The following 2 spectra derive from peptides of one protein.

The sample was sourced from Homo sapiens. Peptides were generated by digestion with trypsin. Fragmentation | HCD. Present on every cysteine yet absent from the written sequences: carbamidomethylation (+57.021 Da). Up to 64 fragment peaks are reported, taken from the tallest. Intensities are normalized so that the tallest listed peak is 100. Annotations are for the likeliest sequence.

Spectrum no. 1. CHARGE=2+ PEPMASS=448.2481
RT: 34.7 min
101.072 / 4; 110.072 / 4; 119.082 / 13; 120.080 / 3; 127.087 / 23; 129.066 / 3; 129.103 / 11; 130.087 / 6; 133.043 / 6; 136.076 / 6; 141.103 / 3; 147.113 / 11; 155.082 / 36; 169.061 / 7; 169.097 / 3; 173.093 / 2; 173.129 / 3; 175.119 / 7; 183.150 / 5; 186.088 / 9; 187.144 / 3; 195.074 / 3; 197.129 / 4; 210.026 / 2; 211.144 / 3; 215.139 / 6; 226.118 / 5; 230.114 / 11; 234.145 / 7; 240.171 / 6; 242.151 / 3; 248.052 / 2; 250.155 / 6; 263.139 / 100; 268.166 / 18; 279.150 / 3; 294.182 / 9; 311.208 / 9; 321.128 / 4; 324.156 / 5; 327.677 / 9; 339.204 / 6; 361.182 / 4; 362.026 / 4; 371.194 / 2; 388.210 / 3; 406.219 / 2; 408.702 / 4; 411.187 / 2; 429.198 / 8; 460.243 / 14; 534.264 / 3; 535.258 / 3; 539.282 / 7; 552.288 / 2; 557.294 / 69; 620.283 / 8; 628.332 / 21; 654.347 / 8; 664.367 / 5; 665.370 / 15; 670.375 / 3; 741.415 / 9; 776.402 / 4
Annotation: a2 at 127.087, y1-H2O at 129.103, y1-NH3 at 130.087, internal AP-CO at 141.103, y1 at 147.113, b2 at 155.082, internal AP at 169.097, internal PL-CO at 183.150, internal PL at 211.144, y2 at 234.145, a3 at 240.171, b3-H2O at 250.155, b3 at 268.166, y5++ at 279.150, a4 at 311.208, internal PPE at 324.156, b4 at 339.204, internal PPES at 411.187, y4 at 460.243, y5-H2O at 539.282, y5 at 557.294, y6 at 628.332, y7 at 741.415
Peptide call: GPLAPPESK, 99%

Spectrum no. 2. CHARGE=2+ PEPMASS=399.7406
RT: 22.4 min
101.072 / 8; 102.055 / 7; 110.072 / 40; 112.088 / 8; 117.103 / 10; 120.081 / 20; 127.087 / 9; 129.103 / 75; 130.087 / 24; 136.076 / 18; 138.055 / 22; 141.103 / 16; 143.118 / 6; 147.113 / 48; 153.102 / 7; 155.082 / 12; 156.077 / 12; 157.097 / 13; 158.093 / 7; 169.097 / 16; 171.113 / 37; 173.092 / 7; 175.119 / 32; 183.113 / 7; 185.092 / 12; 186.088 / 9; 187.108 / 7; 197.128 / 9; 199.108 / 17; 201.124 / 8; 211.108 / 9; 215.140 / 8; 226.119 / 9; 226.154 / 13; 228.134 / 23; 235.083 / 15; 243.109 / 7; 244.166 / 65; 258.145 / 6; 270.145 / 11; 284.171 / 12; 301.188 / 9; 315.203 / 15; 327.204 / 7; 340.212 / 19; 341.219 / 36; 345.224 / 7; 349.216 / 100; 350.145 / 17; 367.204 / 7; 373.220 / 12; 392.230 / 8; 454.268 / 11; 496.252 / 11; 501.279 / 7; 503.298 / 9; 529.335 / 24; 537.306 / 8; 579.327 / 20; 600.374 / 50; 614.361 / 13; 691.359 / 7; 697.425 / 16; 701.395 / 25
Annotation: y1-H2O at 129.103, y1-NH3 at 130.087, y1 at 147.113, a2 at 171.113, b2 at 199.108, y2-H2O at 226.154, y2 at 244.166, b3 at 270.145, y3 at 315.203, y7-H2O++ at 340.212, y7++ at 349.216, internal PATLA at 454.268, y5 at 529.335, b6-H2O at 537.306, y6 at 600.374, y7 at 697.425
Peptide call: TPATLAPK, 99%

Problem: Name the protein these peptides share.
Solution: Nascent polypeptide-associated complex subunit alpha, muscle-specific form (NACA, E9PAV3).